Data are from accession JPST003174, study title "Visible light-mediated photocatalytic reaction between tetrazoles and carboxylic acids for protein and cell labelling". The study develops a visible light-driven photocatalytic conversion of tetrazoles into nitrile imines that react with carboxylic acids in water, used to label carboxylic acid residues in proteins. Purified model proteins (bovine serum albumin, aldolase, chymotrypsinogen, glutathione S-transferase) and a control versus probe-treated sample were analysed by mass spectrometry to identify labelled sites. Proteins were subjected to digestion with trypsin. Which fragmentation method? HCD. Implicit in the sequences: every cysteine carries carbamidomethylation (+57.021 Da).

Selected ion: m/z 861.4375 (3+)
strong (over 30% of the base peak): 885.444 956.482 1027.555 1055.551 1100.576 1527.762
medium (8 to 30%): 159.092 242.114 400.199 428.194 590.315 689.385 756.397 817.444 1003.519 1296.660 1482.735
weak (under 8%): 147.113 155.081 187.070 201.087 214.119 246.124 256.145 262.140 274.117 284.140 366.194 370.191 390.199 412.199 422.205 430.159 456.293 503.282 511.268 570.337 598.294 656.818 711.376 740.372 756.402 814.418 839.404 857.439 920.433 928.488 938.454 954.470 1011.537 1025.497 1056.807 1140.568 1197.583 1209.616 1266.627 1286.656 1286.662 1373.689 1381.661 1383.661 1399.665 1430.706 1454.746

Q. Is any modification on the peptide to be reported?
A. No.

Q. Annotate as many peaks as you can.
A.
147.113	y1 +K
262.140	y2 +D
390.199	y3 +Q
503.282	y4 +L
590.315	y5 +S
689.385	y6 +V
817.444	y7 +Q
1003.519	y8 +W
1100.576	y9 +P
1286.656	y10 +W
1373.689	y11 +S
1430.706	y12 +G
1527.762	y13 +P
456.293	b4
570.337	b5 +N
756.402	b7 +GE
885.444	b8 +E
956.482	b9 +A
1055.551	b10 +V
1209.616	b12 +PG
1296.660	b13 +S
1482.735	b14 +W
370.191	b7-17^2
928.488	a9
1027.555	a10
1454.746	a14
155.081	int. PG
187.070	int. GE
201.087	int. EA
214.119	int. VN
242.114	int. PGS
246.124	int. SW-28
256.145	int. WP-28
274.117	int. SW
284.140	int. WP
412.199	int. PWQ
428.194	int. PGSW
430.159	int. NGEE
511.268	int. PWQV
159.092	immonium W

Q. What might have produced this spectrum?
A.
1. SRIVNGEEAVPGSWPWQVSLQDK, probability 99%

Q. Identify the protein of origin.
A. Chymotrypsinogen A (P00766, Bos taurus), residues 14 to 36 (other genes whose proteins hold it: 1).

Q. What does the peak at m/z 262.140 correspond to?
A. The identity of the m/z 262.140 peak is y2: the last 2 residues (DK), charge 1+.

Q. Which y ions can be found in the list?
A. y1, y2, y3, y4, y5, y6, y7, y8, y9, y10, y11, y12 and y13.

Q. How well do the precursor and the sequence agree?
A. Calculated m/z: 861.4381; error: -0.7 ppm.